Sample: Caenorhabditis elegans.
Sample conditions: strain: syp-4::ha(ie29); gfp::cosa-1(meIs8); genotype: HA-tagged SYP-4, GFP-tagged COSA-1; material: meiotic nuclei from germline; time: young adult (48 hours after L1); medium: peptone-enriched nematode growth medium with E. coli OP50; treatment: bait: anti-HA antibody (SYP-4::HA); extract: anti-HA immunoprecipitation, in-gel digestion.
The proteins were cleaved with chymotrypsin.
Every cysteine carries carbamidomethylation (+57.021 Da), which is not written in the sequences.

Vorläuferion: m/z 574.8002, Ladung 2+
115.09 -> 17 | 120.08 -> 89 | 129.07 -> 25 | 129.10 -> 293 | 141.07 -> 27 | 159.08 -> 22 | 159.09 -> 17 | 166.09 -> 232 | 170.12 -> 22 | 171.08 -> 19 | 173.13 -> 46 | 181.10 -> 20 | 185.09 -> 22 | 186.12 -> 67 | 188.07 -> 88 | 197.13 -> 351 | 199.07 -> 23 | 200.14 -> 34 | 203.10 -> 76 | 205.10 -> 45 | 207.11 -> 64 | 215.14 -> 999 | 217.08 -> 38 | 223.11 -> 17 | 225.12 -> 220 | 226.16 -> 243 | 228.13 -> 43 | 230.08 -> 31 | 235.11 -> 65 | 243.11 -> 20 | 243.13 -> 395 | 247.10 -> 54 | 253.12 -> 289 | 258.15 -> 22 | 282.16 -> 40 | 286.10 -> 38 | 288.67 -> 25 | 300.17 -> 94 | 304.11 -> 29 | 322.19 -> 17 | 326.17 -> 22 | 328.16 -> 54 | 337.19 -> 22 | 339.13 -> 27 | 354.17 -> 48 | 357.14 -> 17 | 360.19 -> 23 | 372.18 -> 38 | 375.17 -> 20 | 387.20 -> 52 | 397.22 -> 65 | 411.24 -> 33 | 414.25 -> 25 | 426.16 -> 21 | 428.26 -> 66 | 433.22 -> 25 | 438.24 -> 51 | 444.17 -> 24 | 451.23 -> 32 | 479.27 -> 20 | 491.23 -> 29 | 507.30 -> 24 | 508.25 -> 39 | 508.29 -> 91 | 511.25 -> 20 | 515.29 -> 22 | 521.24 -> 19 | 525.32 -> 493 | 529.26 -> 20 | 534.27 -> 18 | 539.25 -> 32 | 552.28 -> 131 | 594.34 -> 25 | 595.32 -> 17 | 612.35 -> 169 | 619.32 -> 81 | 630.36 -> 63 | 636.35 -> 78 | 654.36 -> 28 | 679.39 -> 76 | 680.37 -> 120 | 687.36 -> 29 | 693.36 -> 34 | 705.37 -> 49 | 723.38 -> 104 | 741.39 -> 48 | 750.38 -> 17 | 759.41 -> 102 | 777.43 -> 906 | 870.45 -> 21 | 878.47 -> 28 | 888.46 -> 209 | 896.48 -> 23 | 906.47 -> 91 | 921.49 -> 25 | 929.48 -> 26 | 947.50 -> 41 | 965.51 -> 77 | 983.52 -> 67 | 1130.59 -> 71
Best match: ELEPKNGKSF [0.99]
Modifications: none | Theoretical neutral mass: 1147.5873 Da | Precursor error: -1.3 ppm | Intensity explained: 64% | Bond coverage: 7 of 9 | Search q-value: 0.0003 | Protein: Vitellogenin-6 (vit-6, P18948) | Position in protein: 890-899 | Observed mass: 1147.586 Da | Order not fixed by the main ion series: E1-L2, G7-K8
Marked peaks: 120.08 -> immonium F; 166.09 -> y1+; 186.12 -> int GK; 215.14 -> a2+; 225.12 -> b2-H2O+; 226.16 -> int PK; 235.11 -> y2-H2O+; 243.13 -> b2+; 253.12 -> y2+; 300.17 -> int KNG; 354.17 -> b3-H2O+; 372.18 -> b3+; 387.20 -> int NGKS; 397.22 -> int PKNG; 428.26 -> int KNGK; 438.24 -> y4+; 525.32 -> int PKNGK; 534.27 -> y5-H2O+; 552.28 -> y5+; 612.35 -> int PKNGKS; 680.37 -> y6+; 693.36 -> b6-H2O+; 750.38 -> b7-H2O+; 759.41 -> y7-H2O+; 777.43 -> y7+; 878.47 -> b8-H2O+; 888.46 -> y8-H2O+; 896.48 -> b8+; 906.47 -> y8+; 965.51 -> b9-H2O+; 983.52 -> b9+